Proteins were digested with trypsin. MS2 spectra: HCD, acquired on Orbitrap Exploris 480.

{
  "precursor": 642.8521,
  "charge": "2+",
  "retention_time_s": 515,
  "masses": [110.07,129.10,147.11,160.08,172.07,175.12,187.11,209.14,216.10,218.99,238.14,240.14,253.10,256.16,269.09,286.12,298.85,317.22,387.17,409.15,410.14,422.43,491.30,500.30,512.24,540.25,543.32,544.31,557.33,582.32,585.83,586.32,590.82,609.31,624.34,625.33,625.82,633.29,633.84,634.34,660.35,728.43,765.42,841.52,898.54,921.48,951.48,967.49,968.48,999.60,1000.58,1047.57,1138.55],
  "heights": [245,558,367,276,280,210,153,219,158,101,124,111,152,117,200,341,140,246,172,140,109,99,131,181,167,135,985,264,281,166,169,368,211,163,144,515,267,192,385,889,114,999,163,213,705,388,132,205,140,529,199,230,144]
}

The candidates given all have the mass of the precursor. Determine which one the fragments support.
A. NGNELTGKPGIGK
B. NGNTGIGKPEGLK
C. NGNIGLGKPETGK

B fits best.

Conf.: very strong
Assignments:
- y1-H2O, 129.10
- y1, 147.11
- b2, 172.07
- internal-NT, 216.10
- b3-NH3, 269.09
- b3, 286.12
- y3, 317.22
- b4, 387.17
- y10-H2O++, 491.30
- y10++, 500.30
- b6-NH3, 540.25
- y5, 543.32
- y11++, 557.33
- y12++, 585.83
- precursor-H2O++, 633.84
- precursor-NH3++, 634.34
- y7, 728.43
- y8, 841.52
- y9, 898.54
- b10, 968.48
- y10, 999.60